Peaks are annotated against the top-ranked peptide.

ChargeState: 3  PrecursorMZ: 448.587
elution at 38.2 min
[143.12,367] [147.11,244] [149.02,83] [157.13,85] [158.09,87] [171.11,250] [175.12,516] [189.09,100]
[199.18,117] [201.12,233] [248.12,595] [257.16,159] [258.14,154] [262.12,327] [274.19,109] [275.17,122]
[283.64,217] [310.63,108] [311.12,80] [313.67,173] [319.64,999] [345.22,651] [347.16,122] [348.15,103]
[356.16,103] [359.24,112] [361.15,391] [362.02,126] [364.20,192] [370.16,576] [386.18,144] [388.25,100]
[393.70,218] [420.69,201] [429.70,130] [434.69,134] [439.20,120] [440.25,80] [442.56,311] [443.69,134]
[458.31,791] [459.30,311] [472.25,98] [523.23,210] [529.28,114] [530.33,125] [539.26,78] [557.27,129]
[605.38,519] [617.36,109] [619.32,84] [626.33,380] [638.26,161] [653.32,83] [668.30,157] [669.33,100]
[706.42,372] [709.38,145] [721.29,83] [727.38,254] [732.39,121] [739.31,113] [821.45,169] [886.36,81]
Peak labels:
  147.11 y1
  275.17 y2
  388.25 y3
  459.30 y4
  530.33 y5
  617.36 y6
  732.39 y7
  364.20 b6++
  257.16 y2-H2O
  258.14 y2-NH3
  709.38 b6-H2O
Interpretation: LKELQDSAAIQK, 0.90
Share of listed intensity explained: 13%
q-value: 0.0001
Measured neutral mass: 1342.739 Da
Apparently also in the isolation window: NRDHDTFLAVR (3+), giving y1 175.12, y2 274.19, y3 345.22, b3 386.18, y4 458.31, b4 523.23, y5 605.38, b5 638.26, y6 706.42, b6 739.31, y7 821.45

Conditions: organism=Cricetulus griseus. Sample conditions: strain: CHO-K1 (monoclonal antibody producing); material: cells; medium: SFM-II; treatment: temperature shift to 31 °C. The proteins were cleaved with trypsin. Instrument = Orbitrap Eclipse; fragmentation = HCD.